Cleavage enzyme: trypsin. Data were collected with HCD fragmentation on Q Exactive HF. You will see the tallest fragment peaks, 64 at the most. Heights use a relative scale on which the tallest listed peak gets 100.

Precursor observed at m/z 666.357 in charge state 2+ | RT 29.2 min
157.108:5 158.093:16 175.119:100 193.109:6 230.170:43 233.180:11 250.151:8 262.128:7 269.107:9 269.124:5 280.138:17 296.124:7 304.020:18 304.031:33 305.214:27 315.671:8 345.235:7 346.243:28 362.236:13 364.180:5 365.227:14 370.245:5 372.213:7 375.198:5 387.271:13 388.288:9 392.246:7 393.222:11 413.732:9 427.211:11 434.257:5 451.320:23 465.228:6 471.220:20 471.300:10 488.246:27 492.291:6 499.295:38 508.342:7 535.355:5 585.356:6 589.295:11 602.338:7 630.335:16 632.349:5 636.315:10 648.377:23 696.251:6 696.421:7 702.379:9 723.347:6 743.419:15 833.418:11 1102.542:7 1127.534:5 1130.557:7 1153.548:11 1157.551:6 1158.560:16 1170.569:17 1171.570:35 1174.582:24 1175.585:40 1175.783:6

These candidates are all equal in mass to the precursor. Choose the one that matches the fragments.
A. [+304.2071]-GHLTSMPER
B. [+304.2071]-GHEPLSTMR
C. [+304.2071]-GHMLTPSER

Answer: C ([+304.2071]-GHMLTPSER). Matched b and y fragment ions: 4 for A, 4 for B and 10 for C.

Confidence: confident, 99%
Matched peaks:
mz,ion
157.108,y1-H2O
158.093,y1-NH3
175.119,y1
305.214,cleaved tag
362.236,b1
372.213,b4(2+)
413.732,b5-H2O(2+)
471.220,y4-NH3
471.300,a2
488.246,y4
499.295,b2
589.295,y5
602.338,a3
630.335,b3
702.379,y6
743.419,b4
833.418,y7